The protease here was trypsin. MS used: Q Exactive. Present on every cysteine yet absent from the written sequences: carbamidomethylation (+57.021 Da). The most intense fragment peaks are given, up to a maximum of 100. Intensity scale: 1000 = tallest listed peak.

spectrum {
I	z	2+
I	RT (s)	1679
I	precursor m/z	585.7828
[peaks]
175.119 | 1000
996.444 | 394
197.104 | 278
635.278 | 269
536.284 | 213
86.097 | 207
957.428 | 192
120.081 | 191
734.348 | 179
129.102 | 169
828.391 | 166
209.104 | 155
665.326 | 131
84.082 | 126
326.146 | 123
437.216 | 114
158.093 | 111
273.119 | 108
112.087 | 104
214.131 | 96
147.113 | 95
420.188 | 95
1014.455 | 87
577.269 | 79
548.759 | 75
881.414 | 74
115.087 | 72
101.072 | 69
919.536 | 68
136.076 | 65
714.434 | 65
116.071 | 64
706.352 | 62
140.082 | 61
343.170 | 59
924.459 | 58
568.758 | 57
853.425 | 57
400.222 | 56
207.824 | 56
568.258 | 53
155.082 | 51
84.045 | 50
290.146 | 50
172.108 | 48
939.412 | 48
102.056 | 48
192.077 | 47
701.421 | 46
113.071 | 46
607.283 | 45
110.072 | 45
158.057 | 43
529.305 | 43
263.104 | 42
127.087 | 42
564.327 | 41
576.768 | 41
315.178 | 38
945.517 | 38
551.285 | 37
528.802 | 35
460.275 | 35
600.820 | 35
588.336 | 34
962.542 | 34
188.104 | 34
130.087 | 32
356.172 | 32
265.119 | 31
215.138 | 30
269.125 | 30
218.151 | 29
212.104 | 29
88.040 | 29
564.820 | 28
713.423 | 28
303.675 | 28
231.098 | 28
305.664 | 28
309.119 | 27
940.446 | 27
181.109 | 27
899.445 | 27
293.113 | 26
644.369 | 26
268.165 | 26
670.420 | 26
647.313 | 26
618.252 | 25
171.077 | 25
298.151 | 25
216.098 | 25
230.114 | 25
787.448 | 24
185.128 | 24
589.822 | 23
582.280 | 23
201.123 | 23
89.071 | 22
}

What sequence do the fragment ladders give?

The precursor's neutral mass is 1169.551 Da, given m/z 585.7828 and charge 2+.

From a start of water plus a proton (19.018), the y ions read from the C-terminal end:
y1 175.119: +156.101 = R
y2 290.146: +115.027 = D
y3 437.216: +147.070 = F
y4 536.284: +99.068 = V
y5 665.326: +129.042 = E
y6 828.391: +163.065 = Y
y7 957.428: +129.037 = E
Gap between the last y ion and the whole peptide (MH+): 213.13 = possibly G + R, or N + V (order not shown)

b ladder from the N-terminus, baseline proton = 1.007:
b2 214.131: +213.124 = possibly G + R, or N + V (order not shown)
b3 343.170: +129.039 = E
b5 635.278: +292.108 = possibly E + Y (order not shown)
b6 734.348: +99.070 = V
b7 881.414: +147.066 = F
b8 996.444: +115.030 = D
Last b ion to whole peptide (MH+, less water): 156.10 = R

Reading, N- to C-terminus: <213.124>EYEVFDR (unresolved stretches are given as masses).

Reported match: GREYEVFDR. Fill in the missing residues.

213.124 Da is GR, whose residues add up to 213.123.
Total: 1169.547 Da calculated, 1169.551 Da from the precursor.

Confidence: firm, 99%
Assignments: 175.119: y1 | 290.146: y2 | 437.216: y3 | 536.284: y4 | 665.326: y5 | 828.391: y6 | 957.428: y7 | 214.131: b2 | 343.170: b3 | 635.278: b5 | 734.348: b6 | 881.414: b7 | 996.444: b8 | 158.093: y1-NH3 | 273.119: y2-NH3 | 420.188: y3-NH3 | 647.313: y5-H2O | 548.759: y8-NH3^2 | 197.104: b2-NH3 | 326.146: b3-NH3 | 618.252: b5-NH3 | 315.178: a3 | 607.283: a5 | 706.352: a6 | 853.425: a7 | 577.269: p-NH3^2 | 263.104: int(FD) | 265.119: int(EY-CO) | 293.113: int(EY) | 84.045: E-H2O immonium | 88.040: D immonium | 102.056: E immonium | 112.087: R-NH3 immonium | 120.081: F immonium | 136.076: Y immonium